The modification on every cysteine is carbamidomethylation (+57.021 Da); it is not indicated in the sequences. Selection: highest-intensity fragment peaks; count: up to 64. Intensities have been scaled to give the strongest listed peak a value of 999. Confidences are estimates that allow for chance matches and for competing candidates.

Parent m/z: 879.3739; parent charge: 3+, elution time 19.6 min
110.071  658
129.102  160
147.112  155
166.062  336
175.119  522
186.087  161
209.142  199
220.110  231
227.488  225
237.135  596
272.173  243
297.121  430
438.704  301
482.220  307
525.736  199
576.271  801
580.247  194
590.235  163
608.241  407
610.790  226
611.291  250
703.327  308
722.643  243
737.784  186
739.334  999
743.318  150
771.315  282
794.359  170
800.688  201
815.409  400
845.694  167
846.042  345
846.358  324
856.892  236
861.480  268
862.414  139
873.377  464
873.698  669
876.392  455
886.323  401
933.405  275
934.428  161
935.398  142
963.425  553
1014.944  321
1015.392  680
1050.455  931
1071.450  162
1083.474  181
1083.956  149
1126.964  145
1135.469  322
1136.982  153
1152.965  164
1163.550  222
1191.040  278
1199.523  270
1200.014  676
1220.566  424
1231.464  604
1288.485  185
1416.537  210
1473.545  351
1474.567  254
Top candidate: (pyro)-QGQSSHYDETDGQGLSSHYGQTDR
Confidence in the match: 90%
Calculated monoisotopic mass: 2635.0807 Da
Intensity explained: 64%
Cleavages seen: 17 of 23
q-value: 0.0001
Measured neutral mass: 2635.100 Da
Residues the ladder does not order: Q1-Q3, T10-D11, G20-D23
Peak annotations: 110.071 immonium H, 175.119 y(1), 186.087 int GQ, 297.121 b(3), 438.704 y(7)++, 482.220 y(8)++, 525.736 y(9)++, 576.271 y(5), 580.247 a(6), 590.235 b(6)-H2O, 608.241 b(6), 610.790 y(11)++, 611.291 y(11)++ 13C, 703.327 y(13)++, 739.334 y(6), 743.318 a(7), 771.315 b(7), 873.377 precursor-H2O+++, 873.698 precursor-NH3+++, 876.392 y(7), 886.323 b(8), 933.405 y(17)++, 963.425 y(8), 1014.944 y(18)++, 1015.392 b(9), 1050.455 y(9), 1083.474 y(19)++, 1126.964 y(20)++, 1163.550 y(10), 1220.566 y(11), 1231.464 b(11), 1288.485 b(12), 1416.537 b(13), 1473.545 b(14)

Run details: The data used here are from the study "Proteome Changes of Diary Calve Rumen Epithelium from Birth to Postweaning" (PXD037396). Material from Bos taurus was analysed. Recorded for this sample: strain: Holstein; material: rumen epithelium. Protease: trypsin. MS instrument: Q Exactive HF | fragmentation: HCD.